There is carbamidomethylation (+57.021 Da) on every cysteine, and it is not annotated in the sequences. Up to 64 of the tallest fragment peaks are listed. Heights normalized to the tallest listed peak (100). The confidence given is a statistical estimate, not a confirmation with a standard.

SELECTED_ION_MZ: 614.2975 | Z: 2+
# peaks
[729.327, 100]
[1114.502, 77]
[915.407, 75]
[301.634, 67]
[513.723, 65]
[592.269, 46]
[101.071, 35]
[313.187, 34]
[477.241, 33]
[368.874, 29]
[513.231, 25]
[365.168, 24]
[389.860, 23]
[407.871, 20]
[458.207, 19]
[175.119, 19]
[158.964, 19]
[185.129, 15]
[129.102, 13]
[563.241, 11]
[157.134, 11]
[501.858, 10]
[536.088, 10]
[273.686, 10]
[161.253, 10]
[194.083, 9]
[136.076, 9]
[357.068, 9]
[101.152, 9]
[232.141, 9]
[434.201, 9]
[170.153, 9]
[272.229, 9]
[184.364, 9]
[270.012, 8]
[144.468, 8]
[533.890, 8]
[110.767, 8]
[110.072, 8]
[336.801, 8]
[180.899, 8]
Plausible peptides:
  IAQWHDQSSR (almost certain, 99%)
Modifications: none
Molecular formula: C52H78N18O17
Mass error: +1.0 ppm
Explained intensity: 62%
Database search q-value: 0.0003
Observed mass: 1226.580 Da
Order not shown by the fragments: Q7-S9
Ions assigned:
ion	m/z
y6	729.327
y9	1114.502
y7	915.407
y8-17^2+	513.723
y5	592.269
imm(Q)	101.071
b3	313.187
y4	477.241
y8-18^2+	513.231
y6^2+	365.168
y7^2+	458.207
y1	175.119
b2	185.129
a2	157.134
imm(H)	110.072

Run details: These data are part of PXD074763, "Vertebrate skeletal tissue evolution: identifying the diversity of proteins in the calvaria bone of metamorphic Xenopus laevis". Organism: Xenopus laevis. The peptides come from proteins digested with trypsin. Spectrometer: Q Exactive HF-X. These are deconvoluted peaks, so an ion of higher charge, the precursor included, can appear at its 1+ m/z.